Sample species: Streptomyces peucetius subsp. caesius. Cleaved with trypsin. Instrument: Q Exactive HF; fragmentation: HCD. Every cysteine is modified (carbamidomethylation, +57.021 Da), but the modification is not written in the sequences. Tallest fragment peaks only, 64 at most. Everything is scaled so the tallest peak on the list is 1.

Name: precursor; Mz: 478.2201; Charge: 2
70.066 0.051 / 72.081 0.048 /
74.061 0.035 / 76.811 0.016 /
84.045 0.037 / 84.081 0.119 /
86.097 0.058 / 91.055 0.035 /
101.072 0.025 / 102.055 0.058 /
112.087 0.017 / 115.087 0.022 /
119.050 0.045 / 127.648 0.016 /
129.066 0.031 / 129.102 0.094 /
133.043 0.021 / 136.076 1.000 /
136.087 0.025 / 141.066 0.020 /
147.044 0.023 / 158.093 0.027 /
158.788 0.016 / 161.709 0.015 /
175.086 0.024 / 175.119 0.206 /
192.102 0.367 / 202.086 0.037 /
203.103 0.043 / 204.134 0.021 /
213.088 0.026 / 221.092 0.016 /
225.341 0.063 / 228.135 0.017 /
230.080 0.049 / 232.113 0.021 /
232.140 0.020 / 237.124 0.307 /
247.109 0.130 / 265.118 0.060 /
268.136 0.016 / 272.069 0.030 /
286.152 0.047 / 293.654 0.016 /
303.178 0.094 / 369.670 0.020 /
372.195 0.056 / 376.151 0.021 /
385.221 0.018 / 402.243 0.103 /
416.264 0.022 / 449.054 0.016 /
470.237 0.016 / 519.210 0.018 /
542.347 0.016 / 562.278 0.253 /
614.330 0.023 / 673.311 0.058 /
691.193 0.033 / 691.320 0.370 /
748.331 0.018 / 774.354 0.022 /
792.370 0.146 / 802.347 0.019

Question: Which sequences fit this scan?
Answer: YTECVQR (confidence 0.99)

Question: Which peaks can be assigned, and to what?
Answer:
136.076 Y immonium
691.320 y(5)
237.124 a(2)
562.278 y(4)
175.119 y(1)
792.370 y(6)
247.109 b(2)-H2O
402.243 y(3)
303.178 y(2)
265.118 b(2)
102.055 E immonium
673.311 y(5)-H2O
72.081 V immonium
286.152 y(2)-NH3
84.045 E-H2O immonium
74.061 T immonium
158.093 y(1)-NH3
101.072 Q immonium
774.354 y(6)-H2O
376.151 b(3)-H2O
133.043 C(cam) immonium
385.221 y(3)-NH3
112.087 R-NH3 immonium
228.135 VQ internal